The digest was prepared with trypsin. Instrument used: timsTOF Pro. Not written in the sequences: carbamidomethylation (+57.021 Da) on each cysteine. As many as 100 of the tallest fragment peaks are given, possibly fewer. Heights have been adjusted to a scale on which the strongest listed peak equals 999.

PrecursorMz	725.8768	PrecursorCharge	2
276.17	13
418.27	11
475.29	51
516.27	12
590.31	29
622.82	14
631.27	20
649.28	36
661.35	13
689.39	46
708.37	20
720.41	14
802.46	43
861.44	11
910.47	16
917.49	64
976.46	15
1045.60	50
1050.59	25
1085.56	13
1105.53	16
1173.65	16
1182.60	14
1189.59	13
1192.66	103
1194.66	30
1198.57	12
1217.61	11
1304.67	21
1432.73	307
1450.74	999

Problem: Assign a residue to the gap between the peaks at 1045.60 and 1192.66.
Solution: It works out to 147.06, which fits phenylalanine (F) (residue mass 147.07).

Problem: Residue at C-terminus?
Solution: Lysine, symbol K.

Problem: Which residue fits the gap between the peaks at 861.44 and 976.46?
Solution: The difference is 115.02, which corresponds to aspartate (D), residue mass 115.03.

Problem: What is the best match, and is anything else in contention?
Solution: EEFKDIVDGALSK, near certain, 99%

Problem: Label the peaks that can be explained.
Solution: 418.27 = y4 | 475.29 = y5 | 590.31 = y6 | 689.39 = y7 | 802.46 = y8 | 917.49 = y9 | 1045.60 = y10 | 1192.66 = y11 | 661.35 = y12^2 | 649.28 = b5 | 861.44 = b7 | 976.46 = b8 | 1217.61 = b11 | 1304.67 = y12-NH3 | 631.27 = b5-H2O | 1450.74 = precursor